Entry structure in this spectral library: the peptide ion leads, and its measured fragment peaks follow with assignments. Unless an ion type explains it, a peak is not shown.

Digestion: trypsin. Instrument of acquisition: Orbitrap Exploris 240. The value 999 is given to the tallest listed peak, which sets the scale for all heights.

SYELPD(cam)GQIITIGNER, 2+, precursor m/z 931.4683
> 136.08, 43 = imm. Y
> 175.12, 34 = y1
> 215.14, 38 = internal IT
> 223.11, 584 = a2
> 251.10, 553 = b2
> 270.11, 106 = internal PD(cam)
> 293.11, 29 = internal YE
> 327.13, 46 = internal PD(cam)G
> 352.15, 32 = a3
> 380.14, 464 = b3
> 455.19, 146 = internal PD(cam)GQ
> 493.23, 28 = b4
> 685.36, 261 = y12++
> 741.90, 33 = y13++
> 915.53, 185 = y8
> 1043.58, 53 = y9
> 1100.60, 176 = y10
> 1272.65, 142 = y11
> 1352.69, 48 = y12-NH3
> 1369.71, 999 = y12
> 1482.79, 40 = y13
ID confidence: 90%